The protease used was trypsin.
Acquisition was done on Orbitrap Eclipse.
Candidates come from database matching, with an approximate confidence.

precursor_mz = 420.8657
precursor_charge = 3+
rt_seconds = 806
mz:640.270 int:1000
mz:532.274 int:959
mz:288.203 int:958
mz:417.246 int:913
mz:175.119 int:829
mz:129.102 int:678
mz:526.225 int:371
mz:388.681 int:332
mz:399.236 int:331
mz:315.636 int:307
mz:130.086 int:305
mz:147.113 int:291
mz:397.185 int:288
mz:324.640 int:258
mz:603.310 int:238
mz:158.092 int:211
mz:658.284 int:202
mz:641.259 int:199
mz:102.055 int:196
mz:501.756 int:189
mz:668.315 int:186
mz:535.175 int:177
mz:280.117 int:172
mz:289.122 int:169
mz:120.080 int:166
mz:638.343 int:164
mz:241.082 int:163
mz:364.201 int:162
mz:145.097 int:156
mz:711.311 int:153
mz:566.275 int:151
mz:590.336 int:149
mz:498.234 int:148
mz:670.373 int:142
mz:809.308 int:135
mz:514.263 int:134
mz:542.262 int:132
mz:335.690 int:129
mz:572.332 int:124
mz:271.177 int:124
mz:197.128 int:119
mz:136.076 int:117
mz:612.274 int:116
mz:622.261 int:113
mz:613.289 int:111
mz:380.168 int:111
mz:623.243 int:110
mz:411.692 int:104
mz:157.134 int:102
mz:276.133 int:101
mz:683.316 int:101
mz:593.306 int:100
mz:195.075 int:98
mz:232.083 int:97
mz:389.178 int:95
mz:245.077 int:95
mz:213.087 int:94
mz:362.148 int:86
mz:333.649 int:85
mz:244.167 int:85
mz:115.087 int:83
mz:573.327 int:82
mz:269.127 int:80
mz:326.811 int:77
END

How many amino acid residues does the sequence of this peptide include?
Residue count: 10.

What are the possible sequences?
EERENADELR [very strong]

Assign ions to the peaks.
102.055,a1
158.092,y1-NH3
175.119,y1
241.082,b2-H2O
245.077,internal-DE
271.177,y2-NH3
288.203,y2
397.185,b3-H2O
399.236,y3-H2O
417.246,y3
501.756,y8^2
514.263,y4-H2O
526.225,b4-H2O
532.274,y4
566.275,y9^2
603.310,y5
640.270,b5-H2O
641.259,b5-NH3
658.284,b5
711.311,b6-H2O

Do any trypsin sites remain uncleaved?
1 altogether: after R3.

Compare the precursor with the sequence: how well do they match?
Computed m/z 420.8653, giving +0.8 ppm error.

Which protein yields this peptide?
Ubiquitin thioesterase OTU (KIW84_021537, A0A9D5B9H3, Pisum sativum), residues 152 to 161; it is shared, with other genes numbering 3.

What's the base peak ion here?
The signal at m/z 640.270 is annotated b5-H2O: the first 5 residues (EEREN), charge 1+ after loss of water.